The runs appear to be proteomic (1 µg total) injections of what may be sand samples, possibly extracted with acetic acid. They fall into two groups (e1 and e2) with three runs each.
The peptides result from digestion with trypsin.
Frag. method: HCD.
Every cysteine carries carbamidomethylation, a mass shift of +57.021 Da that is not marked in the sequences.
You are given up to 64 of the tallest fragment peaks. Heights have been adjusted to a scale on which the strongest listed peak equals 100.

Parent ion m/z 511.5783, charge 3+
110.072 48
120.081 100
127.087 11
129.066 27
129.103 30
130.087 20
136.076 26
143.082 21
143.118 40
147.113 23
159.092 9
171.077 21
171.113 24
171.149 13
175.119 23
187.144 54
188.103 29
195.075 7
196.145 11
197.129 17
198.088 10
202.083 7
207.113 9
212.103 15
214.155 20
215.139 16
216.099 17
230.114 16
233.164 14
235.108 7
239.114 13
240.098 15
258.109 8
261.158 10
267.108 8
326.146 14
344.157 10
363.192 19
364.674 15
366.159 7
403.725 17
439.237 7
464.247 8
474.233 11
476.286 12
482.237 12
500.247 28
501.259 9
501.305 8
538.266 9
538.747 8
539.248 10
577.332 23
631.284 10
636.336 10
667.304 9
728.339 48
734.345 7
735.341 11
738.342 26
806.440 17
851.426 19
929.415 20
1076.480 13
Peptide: NTQIFSNPMHTDK
How sure: 99%
PTMs: none
Theoretical neutral mass: 1531.7089 Da
Matched intensity: 42%
Bonds covered: 9 of 12
Stretches of unproven order: N1-T2, S6-N7, T11-D12
Peak assignments:
mz,ion
120.081,F immonium
110.072,H immonium
728.339,y6
129.103,y1-H2O
188.103,a2
500.247,y4
147.113,y1
130.087,y1-NH3
929.415,y8
363.192,y3
216.099,b2
364.674,y6^2
326.146,b3-H2O
1076.480,y9
482.237,y4-H2O
539.248,y9^2+i
631.284,y5
344.157,b3
198.088,b2-H2O
538.747,y9^2
366.159,int. PMH
Likely co-fragmented peptide: AVIAESFER (2+), giving b2 171.113, y1 175.119, y4 538.266, y5 667.304, y6 738.342, y7 851.426